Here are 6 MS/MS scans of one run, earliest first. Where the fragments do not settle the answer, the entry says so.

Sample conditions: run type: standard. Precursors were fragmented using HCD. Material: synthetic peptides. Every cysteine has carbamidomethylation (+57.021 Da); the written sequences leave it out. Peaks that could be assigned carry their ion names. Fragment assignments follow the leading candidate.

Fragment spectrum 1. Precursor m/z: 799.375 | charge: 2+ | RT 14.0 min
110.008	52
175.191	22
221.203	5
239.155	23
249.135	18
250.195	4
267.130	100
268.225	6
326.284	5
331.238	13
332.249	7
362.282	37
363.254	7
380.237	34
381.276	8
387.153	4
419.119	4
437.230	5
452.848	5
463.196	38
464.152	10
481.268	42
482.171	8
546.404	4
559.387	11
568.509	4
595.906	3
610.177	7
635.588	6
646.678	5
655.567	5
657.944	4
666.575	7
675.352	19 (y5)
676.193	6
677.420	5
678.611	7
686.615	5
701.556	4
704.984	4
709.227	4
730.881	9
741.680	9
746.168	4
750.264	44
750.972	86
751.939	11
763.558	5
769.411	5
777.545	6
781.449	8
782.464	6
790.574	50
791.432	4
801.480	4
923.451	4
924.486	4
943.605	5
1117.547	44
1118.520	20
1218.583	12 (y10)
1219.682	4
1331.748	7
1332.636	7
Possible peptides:
#1 HELTPTEDEKQDR	60%

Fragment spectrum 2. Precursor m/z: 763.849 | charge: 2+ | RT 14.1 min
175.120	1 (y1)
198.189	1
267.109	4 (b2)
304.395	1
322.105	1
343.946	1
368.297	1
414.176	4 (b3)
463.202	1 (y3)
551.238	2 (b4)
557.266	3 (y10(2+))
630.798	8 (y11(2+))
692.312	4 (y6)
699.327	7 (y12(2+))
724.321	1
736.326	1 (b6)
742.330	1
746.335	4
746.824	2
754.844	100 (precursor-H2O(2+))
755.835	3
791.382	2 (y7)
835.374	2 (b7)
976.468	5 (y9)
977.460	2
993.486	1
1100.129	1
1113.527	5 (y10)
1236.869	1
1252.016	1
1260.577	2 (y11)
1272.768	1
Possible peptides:
#1 EHFHGQVSAACQR	99%
Backbone bonds with an ion: 8 of 12

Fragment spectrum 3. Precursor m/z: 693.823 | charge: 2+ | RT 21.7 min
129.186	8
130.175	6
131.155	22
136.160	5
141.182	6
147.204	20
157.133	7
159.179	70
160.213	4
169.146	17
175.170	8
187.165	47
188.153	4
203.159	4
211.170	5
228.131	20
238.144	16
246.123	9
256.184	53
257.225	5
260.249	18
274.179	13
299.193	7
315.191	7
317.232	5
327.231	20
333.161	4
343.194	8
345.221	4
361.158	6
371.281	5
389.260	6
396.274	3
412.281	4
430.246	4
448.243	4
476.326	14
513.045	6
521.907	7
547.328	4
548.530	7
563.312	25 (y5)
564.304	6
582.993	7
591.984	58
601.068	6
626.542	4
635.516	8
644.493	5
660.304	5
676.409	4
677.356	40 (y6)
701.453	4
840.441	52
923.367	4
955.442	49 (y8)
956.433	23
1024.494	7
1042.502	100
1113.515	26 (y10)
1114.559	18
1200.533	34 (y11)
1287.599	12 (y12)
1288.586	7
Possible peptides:
#1 VSSASDYNSSELK	90%
Backbone bonds with an ion: 6 of 12

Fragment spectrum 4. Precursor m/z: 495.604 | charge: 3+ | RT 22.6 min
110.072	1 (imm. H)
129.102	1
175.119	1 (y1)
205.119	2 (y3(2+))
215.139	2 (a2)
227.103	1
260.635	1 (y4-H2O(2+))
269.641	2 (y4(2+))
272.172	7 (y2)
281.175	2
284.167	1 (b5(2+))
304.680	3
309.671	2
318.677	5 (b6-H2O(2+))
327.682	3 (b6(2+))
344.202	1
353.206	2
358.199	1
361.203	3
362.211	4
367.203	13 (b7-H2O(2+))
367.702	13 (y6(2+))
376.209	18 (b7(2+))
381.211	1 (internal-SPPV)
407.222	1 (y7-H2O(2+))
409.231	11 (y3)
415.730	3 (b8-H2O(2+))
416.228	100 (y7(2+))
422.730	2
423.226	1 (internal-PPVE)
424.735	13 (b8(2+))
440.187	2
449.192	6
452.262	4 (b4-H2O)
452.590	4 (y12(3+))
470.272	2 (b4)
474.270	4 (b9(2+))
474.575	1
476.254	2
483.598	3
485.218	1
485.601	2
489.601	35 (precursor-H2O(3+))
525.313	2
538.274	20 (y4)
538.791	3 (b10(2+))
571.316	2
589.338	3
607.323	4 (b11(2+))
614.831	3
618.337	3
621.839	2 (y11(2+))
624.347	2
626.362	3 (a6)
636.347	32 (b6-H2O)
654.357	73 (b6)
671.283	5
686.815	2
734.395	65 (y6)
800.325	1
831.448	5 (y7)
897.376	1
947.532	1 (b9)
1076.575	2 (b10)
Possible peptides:
#1 ELRAPSPPVEHPR	99%
Backbone bonds with an ion: 11 of 12

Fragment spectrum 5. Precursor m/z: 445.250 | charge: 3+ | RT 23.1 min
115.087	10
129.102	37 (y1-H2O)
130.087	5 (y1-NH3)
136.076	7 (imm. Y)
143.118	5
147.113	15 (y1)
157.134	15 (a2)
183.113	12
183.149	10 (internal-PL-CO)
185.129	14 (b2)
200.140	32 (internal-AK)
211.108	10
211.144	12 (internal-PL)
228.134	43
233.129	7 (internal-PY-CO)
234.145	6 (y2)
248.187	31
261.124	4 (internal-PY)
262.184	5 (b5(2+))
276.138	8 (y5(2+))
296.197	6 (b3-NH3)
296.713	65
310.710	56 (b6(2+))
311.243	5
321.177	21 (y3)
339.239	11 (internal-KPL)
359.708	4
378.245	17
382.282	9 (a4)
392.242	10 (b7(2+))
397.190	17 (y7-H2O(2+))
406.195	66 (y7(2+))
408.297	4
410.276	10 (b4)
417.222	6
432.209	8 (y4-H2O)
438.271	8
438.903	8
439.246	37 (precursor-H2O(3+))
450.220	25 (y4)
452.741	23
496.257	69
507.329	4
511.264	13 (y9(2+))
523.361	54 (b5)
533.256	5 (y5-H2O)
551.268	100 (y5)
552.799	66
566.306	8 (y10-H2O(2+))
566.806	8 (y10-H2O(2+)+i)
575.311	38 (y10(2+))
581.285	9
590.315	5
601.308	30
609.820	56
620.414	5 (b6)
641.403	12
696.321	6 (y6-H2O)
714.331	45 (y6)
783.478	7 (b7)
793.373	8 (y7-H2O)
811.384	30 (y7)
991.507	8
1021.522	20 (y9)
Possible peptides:
#1 LAKPLPYTESSK	99%
Backbone bonds with an ion: 10 of 11

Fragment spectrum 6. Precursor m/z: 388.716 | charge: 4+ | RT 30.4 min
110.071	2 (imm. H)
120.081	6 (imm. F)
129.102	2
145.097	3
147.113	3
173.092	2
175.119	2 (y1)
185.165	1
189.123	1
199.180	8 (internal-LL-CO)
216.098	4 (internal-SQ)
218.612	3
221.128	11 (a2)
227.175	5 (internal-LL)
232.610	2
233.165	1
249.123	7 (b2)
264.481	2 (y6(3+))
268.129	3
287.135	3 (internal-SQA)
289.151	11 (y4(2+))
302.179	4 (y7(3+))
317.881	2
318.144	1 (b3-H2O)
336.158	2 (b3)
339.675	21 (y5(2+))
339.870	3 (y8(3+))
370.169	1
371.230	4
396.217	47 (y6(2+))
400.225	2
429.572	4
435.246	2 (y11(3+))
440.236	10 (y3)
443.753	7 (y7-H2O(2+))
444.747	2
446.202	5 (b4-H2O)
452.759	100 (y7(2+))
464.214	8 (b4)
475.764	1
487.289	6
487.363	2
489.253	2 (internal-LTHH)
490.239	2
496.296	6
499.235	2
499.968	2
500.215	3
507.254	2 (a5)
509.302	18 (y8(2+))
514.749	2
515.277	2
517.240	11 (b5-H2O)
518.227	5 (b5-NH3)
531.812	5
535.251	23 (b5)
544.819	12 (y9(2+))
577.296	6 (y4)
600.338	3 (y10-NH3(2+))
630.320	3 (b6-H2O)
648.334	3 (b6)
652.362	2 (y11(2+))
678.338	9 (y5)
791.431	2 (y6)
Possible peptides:
#1 TFSQALLLTHHQR	99%
Backbone bonds with an ion: 10 of 12